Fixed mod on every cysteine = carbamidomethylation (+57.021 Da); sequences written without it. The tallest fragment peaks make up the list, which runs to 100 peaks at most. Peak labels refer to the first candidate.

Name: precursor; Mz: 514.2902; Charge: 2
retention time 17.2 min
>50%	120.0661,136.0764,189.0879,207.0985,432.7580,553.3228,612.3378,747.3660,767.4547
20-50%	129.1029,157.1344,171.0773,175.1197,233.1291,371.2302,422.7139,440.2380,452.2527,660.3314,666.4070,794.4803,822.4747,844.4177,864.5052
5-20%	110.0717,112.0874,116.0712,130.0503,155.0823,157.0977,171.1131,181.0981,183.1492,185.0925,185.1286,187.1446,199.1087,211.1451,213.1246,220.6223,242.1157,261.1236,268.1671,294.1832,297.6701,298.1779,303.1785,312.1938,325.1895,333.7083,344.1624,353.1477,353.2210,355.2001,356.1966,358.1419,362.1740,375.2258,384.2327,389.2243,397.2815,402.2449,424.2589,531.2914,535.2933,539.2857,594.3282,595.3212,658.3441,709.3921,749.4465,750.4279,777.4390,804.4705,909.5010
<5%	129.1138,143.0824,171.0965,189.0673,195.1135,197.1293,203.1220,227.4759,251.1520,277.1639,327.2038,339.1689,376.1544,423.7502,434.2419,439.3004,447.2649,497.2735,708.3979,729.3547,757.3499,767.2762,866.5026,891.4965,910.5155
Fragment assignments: 175.1197 -> y1 | 303.1785 -> y2 | 440.2380 -> y3 | 553.3228 -> y4 | 277.1639 -> y4²⁺ | 666.4070 -> y5 | 333.7083 -> y5²⁺ | 767.4547 -> y6 | 384.2327 -> y6²⁺ | 864.5052 -> y7 | 432.7580 -> y7²⁺ | 261.1236 -> b2 | 362.1740 -> b3 | 749.4465 -> y6-H2O | 750.4279 -> y6-NH3 | 375.2258 -> y6-H2O²⁺ | 423.7502 -> y7-H2O²⁺ | 344.1624 -> b3-H2O | 233.1291 -> a2 | 294.1832 -> int. PTL-H2O | 312.1938 -> int. PTL | 110.0717 -> immonium H | 112.0874 -> immonium R-NH3 | 129.1138 -> immonium R | 136.0764 -> immonium Y
Peptide call: YPTLLHQR (very high, 99%)
Modified residues: none
Monoisotopic mass: 1026.5611 Da
Error: +4.7 ppm
Intensity explained: 33%
Protein match: Lysophospholipase D GDPD1 (GDPD1, Q8N9F7)
Location: 26-33
Precursor neutral mass: 1026.566 Da

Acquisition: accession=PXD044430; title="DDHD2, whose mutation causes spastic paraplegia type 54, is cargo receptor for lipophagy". Sampled organism(s): Homo sapiens. The sample: strain: 293T; material: cell lysate; genotype: FLAG-DDHD2 overexpression; treatment: oleic acid; extract: anti-FLAG immunoprecipitation. Digested with trypsin. Instrument: Orbitrap Fusion Lumos (fragmentation by HCD).